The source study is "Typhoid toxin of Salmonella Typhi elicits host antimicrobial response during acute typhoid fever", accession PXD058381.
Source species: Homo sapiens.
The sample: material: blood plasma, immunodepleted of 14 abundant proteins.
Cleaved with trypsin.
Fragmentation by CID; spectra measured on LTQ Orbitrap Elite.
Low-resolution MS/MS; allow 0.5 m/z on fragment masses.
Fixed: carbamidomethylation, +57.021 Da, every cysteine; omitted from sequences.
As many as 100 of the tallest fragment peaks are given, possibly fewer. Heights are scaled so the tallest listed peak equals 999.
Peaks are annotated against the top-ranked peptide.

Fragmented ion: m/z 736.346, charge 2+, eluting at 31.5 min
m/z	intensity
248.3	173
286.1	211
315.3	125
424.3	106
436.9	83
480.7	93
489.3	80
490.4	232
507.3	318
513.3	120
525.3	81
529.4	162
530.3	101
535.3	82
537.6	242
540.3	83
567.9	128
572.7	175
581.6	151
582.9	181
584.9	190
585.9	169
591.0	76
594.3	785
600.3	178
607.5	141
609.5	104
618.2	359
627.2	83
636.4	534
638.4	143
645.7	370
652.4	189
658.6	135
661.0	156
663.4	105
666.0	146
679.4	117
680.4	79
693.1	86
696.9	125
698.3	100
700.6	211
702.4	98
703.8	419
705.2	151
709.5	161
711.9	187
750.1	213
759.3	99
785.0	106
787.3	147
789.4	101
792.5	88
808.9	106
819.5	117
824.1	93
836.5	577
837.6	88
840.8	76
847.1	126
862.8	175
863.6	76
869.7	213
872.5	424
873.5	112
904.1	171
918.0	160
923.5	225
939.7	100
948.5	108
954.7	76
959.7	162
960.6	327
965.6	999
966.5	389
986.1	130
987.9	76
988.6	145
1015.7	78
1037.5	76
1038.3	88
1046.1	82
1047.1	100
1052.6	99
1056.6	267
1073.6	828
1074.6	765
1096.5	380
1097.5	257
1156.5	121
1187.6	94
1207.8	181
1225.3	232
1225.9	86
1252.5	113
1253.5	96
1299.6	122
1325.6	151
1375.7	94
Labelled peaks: 248.3 (y2 +TK) | 507.3 (y4 +MQ) | 636.4 (y5 +E) | 872.5 (y7 +HV) | 436.9 (y7^2+) | 959.7 (y8 +S) | 1073.6 (y9 +N) | 594.3 (y10^2+ +I) | 658.6 (y11^2+ +E) | 286.1 (b2 +[Formyl]-QE) | 513.3 (b4 +IN) | 600.3 (b5 +S) | 836.5 (b7 +HV) | 965.6 (b8 +E) | 1096.5 (b9 +M) | 1325.6 (b11 +QT) | 489.3 (y4-H2O) | 1056.6 (y9-NH3) | 837.6 (b7 isotope) | 873.5 (y7 isotope) | 966.5 (b8 isotope) | 1097.5 (b9 isotope)
Leading candidate: [Formyl]-QEINSHVEMQTK
How sure: 90%
Calculated monoisotopic mass: 1470.6773 Da | Share of listed intensity explained: 38% | Bond coverage: 10 of 11 | Taxon: Homo sapiens